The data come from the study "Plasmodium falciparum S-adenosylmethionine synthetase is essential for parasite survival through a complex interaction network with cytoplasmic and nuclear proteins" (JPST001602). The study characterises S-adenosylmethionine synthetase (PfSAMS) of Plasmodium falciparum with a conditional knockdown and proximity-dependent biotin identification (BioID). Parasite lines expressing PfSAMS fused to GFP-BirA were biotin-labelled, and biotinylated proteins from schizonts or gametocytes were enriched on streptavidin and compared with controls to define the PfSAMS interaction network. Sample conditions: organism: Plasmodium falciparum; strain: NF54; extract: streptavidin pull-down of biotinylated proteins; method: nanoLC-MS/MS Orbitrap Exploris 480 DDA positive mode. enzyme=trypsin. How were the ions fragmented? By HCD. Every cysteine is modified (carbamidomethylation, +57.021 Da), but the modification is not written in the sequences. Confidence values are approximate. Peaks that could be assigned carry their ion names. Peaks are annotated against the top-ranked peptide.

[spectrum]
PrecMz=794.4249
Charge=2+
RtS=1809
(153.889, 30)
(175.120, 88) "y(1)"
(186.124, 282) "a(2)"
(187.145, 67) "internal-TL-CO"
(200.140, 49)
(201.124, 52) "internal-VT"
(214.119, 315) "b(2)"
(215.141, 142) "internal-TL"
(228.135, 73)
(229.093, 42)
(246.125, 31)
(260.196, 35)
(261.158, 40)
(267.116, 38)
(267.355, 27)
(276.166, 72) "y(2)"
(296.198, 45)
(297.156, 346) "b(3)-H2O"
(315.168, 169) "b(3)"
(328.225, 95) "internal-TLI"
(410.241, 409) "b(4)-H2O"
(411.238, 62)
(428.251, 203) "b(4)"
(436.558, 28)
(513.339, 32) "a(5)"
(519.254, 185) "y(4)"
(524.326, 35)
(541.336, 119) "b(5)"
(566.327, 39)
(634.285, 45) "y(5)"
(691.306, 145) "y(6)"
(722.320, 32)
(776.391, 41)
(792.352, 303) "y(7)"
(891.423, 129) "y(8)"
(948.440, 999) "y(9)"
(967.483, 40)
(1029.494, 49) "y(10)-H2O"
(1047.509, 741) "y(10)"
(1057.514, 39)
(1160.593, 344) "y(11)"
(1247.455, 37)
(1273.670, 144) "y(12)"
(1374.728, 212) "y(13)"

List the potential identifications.
NVTLIVGVTGDNETR (almost certain)

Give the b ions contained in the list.
b2, b3, b4 and b5.

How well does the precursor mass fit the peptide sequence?
The calculated m/z is 794.4205, so the error is +5.6 ppm.

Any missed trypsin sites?
Missed cleavages: none.